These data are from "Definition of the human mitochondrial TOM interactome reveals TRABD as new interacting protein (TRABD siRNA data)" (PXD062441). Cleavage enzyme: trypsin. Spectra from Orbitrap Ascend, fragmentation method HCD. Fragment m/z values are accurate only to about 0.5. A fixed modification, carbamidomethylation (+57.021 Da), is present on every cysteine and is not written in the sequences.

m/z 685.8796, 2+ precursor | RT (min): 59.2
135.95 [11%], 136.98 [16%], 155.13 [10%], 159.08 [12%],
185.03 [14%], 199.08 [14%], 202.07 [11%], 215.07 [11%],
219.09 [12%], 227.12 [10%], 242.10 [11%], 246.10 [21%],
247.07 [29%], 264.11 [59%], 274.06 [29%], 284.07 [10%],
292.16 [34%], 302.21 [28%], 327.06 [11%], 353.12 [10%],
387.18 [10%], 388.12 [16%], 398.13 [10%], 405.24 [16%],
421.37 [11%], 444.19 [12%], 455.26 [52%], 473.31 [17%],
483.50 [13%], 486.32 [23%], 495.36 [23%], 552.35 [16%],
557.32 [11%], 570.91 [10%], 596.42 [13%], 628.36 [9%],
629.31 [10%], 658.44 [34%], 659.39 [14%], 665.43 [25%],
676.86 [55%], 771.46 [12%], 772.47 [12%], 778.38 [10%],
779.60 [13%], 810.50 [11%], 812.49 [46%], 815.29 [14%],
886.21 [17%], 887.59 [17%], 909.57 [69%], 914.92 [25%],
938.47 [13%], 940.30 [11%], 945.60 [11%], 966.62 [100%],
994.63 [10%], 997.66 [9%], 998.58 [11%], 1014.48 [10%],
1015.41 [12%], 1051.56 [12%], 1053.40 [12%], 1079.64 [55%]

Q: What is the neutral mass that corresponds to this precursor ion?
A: Computed: 1369.745 Da. Method: (m/z − 1.00728) × 2.

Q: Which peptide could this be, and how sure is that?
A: QYIGPPSAAAIFK(+8) (prob. 0.99)

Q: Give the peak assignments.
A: 155.13 -> y1, 302.21 -> y2, 486.32 -> y4, 557.32 -> y5, 628.36 -> y6, 812.49 -> y8, 909.57 -> y9, 455.26 -> y9++, 966.62 -> y10, 1079.64 -> y11, 292.16 -> b2, 405.24 -> b3, 274.06 -> b2-H2O, 387.18 -> b3-H2O, 388.12 -> b3-NH3, 444.19 -> b4-H2O, 938.47 -> b10-H2O, 1051.56 -> b11-H2O, 264.11 -> a2, 676.86 -> precursor-H2O++, 135.95 -> Y immonium

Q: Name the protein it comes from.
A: Pachytene checkpoint protein 2 homolog (TRIP13, Q15645), residues 317 to 329.

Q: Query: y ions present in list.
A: y1, y2, y4, y5, y6, y8, y9, y10 and y11.

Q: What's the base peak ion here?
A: The ion at m/z 966.62 is y10, corresponding to the last 10 residues (GPPSAAAIFK), charge 1+.

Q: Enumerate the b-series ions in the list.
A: b2 and b3.